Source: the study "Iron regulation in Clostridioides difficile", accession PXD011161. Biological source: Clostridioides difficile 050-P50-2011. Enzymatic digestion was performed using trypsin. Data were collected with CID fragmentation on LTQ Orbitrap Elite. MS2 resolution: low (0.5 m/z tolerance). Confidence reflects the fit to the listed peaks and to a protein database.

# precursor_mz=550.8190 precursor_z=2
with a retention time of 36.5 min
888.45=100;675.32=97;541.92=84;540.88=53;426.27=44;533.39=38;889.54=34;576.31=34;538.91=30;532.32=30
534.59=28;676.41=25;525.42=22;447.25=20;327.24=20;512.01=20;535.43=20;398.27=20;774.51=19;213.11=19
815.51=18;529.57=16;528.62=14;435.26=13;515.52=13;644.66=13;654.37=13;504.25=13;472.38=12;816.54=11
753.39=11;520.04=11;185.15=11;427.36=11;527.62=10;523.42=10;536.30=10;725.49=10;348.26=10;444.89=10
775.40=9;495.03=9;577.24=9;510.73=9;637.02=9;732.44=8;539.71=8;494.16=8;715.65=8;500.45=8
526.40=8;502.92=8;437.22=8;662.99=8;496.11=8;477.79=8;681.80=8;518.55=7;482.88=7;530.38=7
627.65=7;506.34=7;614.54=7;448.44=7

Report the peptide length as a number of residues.
The peptide is 10 residues long.

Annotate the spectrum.
348.26 y3 +NSK | 447.25 y4 +V | 576.31 y5 +E | 675.32 y6 +V | 774.51 y7 +V | 888.45 y8 +N | 444.89 y8(2+) | 213.11 b2 +IV | 327.24 b3 +N | 426.27 b4 +V | 525.42 b5 +V | 654.37 b6 +E | 753.39 b7 +V | 185.15 a2 | 398.27 a4 | 725.49 a7 | 541.92 precursor-18(2+) | 427.36 b4 isotope | 448.44 y4 isotope | 526.40 b5 isotope | 577.24 y5 isotope | 676.41 y6 isotope | 775.40 y7 isotope | 889.54 y8 isotope

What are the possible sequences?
{"IVNVVEVNSK": "99%"}